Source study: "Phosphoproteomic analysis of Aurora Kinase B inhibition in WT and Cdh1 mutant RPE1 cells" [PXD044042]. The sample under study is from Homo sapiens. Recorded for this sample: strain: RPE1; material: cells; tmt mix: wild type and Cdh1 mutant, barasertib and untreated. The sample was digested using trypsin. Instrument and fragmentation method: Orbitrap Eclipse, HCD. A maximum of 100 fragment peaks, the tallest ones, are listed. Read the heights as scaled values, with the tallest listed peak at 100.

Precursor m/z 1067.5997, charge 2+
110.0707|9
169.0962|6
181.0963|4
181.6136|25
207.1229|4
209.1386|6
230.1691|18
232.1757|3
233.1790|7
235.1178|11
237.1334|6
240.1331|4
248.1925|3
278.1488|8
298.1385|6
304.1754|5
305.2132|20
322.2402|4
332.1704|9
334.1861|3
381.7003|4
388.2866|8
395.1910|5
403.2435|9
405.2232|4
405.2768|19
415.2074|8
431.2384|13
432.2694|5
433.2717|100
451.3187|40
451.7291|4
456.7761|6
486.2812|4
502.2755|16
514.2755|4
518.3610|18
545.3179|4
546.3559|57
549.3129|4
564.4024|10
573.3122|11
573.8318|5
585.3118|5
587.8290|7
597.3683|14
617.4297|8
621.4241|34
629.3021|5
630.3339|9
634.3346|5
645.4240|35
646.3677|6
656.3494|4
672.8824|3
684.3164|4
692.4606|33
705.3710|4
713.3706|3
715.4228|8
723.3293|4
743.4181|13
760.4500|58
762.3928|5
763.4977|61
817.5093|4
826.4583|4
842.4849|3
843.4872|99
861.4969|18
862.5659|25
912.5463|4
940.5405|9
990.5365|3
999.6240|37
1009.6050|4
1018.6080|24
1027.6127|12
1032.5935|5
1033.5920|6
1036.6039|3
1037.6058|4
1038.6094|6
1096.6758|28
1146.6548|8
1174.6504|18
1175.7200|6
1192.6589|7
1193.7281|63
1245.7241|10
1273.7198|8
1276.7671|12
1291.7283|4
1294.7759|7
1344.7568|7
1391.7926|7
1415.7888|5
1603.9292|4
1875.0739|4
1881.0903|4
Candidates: {"(tmtpro)-QIVDT(ph)PPHVAAGLK(tmtpro)": "99%"}
Modifications: a TMTpro tag on the N-terminus, phosphorylation on T5 and a TMTpro tag on K14 | Chemical formula: C81[13C]14H159N20[15N]4O28P | Monoisotopic mass: 2133.1844 Da | Precursor mass error: +0.2 ppm | Share of listed intensity explained: 73% | Protein match: Splicing factor 45 (RBM17, Q96I25) | Species: Homo sapiens | Measured neutral mass: 2133.185 Da
Fragment assignments: {"451.3187": "y1", "564.4024": "y2", "621.4241": "y3", "692.4606": "y4", "763.4977": "y5", "862.5659": "y6", "999.6240": "y7", "1096.6758": "y8", "1193.7281": "y9", "597.3683": "y9++", "433.2717": "b1", "546.3559": "b2", "645.4240": "b3", "760.4500": "b4", "1276.7671": "y10-H3PO4", "1391.7926": "y11-H3PO4", "743.4181": "b4-NH3", "843.4872": "b5-H3PO4", "940.5405": "b6-H3PO4", "1174.6504": "b8-H3PO4", "587.8290": "b8-H3PO4++", "1273.7198": "b9-H3PO4", "1344.7568": "b10-H3PO4", "672.8824": "b10-H3PO4++", "1415.7888": "b11-H3PO4", "405.2768": "a1", "518.3610": "a2", "617.4297": "a3", "1018.6080": "prec-H3PO4++", "207.1229": "internal PH-CO", "209.1386": "internal HV-CO", "235.1178": "internal PH", "237.1334": "internal HV", "332.1704": "internal PPH", "334.1861": "internal PHV", "405.2232": "internal PHVA", "431.2384": "internal PPHV", "502.2755": "internal PPHVA", "573.3122": "internal PPHVAA", "110.0707": "H immonium", "305.2132": "whole tag"}